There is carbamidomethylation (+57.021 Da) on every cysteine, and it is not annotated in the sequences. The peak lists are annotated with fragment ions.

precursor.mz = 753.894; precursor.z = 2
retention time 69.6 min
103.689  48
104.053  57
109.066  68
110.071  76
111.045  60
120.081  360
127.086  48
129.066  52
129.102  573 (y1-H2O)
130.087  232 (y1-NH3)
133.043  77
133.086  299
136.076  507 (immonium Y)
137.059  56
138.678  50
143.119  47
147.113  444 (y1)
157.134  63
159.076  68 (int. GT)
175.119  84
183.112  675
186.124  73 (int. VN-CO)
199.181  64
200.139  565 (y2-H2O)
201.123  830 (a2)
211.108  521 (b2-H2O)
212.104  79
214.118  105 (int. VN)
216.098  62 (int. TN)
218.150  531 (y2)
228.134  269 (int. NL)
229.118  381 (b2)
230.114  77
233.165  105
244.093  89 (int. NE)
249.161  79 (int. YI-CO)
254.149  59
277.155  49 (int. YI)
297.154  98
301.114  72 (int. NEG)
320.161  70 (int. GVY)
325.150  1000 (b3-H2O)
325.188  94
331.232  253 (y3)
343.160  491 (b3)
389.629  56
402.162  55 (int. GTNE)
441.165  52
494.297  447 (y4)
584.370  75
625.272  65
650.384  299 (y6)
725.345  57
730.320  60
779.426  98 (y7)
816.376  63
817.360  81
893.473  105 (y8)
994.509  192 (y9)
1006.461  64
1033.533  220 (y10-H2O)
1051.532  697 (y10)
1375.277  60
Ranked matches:
1. EVNLGTNEGVYIAK | 99%
Elemental formula: C66H107N17O23; Theoretical neutral mass: 1505.7726 Da; Bonds covered: 11 of 13

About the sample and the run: The proteins had been digested by trypsin. Spectrometer: Q Exactive HF.